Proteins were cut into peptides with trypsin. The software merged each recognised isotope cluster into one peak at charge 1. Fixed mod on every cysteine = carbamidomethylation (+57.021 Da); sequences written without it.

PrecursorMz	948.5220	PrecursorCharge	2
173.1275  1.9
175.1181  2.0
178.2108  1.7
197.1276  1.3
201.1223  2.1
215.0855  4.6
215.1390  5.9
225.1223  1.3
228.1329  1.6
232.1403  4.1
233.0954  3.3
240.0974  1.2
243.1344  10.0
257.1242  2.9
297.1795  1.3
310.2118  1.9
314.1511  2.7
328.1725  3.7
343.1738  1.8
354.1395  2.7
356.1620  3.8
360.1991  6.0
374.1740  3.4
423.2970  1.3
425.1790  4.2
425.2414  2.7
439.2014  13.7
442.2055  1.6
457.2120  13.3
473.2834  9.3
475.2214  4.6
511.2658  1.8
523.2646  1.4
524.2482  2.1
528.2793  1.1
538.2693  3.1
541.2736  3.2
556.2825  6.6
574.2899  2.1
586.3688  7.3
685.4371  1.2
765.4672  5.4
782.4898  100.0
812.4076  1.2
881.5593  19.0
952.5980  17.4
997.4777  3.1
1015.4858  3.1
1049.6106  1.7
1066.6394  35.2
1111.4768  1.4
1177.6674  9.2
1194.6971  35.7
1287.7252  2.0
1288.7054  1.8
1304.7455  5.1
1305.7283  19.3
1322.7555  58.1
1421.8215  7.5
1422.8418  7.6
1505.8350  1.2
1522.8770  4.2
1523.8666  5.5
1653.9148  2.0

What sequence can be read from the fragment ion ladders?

The 2+ precursor at m/z 948.5220 corresponds to a neutral mass of 1895.029 Da.

From the C-terminus, the y series, with water plus one proton (19.018) as its origin:
y1 175.1181: +156.1003 = R
y2 232.1403: +57.0222 = G
y3 360.1991: +128.0588 = Q
y4 473.2834: +113.0843 = L/I
y5 586.3688: +113.0854 = L/I
y6 685.4371: +99.0683 = V
y7 782.4898: +97.0527 = P
y8 881.5593: +99.0695 = V
y9 952.5980: +71.0387 = A
y10 1066.6394: +114.0414 = N
y11 1194.6971: +128.0577 = Q
y12 1322.7555: +128.0584 = Q
y13 1421.8215: +99.0660 = V
y14 1522.8770: +101.0555 = T
y15 1653.9148: +131.0378 = M
Step from the last y ion to MH+: 242.12 = a gap consistent with E + L/I, or K + N

b ladder as read from the N-terminus, with a proton (1.007) as the base:
b2 243.1344: +242.1271 = a gap consistent with E + L/I, or K + N
b3 374.1740: +131.0396 = M
b4 475.2214: +101.0474 = T
b5 574.2899: +99.0685 = V
b 1015.4858: +441.1959 = a gap, left open

From these steps alone: [242.1271]MTVQQNAVPVLLQGR. L = Leu or Ile.

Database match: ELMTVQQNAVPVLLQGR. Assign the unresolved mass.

EL weighs 242.127, for the gap of 242.1271.
Its calculated mass is 1895.030 Da, and the precursor gives 1895.029.

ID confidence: very strong
Fragment annotation:
173.1275 int. TV-CO
175.1181 y1
197.1276 int. VP
201.1223 int. TV
215.0855 int. MT-H2O
215.1390 a2
225.1223 b2-H2O
228.1329 int. VQ
232.1403 y2
233.0954 int. MT
243.1344 b2
257.1242 int. QQ
310.2118 int. PVL
343.1738 y3-NH3
356.1620 b3-H2O
360.1991 y3
374.1740 b3
423.2970 int. PVLL
442.2055 int. QQNA
457.2120 b4-H2O
473.2834 y4
475.2214 b4
556.2825 b5-H2O
574.2899 b5
586.3688 y5
685.4371 y6
765.4672 y7-NH3
782.4898 y7
881.5593 y8
952.5980 y9
997.4777 b9-H2O
1015.4858 b9
1049.6106 y10-NH3
1066.6394 y10
1177.6674 y11-NH3
1194.6971 y11
1305.7283 y12-NH3
1322.7555 y12
1421.8215 y13
1505.8350 y14-NH3
1522.8770 y14
1653.9148 y15